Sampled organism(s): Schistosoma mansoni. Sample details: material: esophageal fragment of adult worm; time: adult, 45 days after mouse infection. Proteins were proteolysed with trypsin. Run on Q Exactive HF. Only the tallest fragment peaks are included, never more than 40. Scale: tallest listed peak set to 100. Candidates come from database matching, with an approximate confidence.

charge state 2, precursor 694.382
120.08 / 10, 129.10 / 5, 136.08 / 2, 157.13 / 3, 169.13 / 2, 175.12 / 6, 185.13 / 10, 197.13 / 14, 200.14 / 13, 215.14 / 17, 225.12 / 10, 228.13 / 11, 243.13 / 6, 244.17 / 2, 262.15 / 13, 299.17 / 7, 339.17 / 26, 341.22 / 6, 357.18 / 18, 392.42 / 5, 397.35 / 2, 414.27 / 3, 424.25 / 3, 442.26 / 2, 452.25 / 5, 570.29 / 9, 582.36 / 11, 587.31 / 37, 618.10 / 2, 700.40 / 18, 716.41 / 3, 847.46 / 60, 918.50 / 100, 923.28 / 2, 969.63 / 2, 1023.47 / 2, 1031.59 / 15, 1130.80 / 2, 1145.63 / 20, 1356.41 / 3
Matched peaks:
y1 +R: 175.12
y2 +S: 262.15
y5 +PVE: 587.31
y6 +L: 700.40
y7 +F: 847.46
y8 +A: 918.50
y9 +I: 1031.59
y10 +N: 1145.63
b2 +EI: 243.13
b3 +N: 357.18
y5-NH3: 570.29
b2-H2O: 225.12
b3-H2O: 339.17
b4-H2O: 452.25
a2: 215.14
int IA-CO: 157.13
int PV-CO: 169.13
int IA: 185.13
int PV: 197.13
int IN-CO: 200.14
int IN: 228.13
int NIA: 299.17
int INI: 341.22
imm F: 120.08
Proposed peptide: EINIAFLPVESR
P(correct): 99%
PTMs: none
Molecular formula: C63H102N16O19
Matched intensity: 89%
Cleavages seen: 8 of 11
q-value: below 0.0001
Precursor neutral mass: 1386.749 Da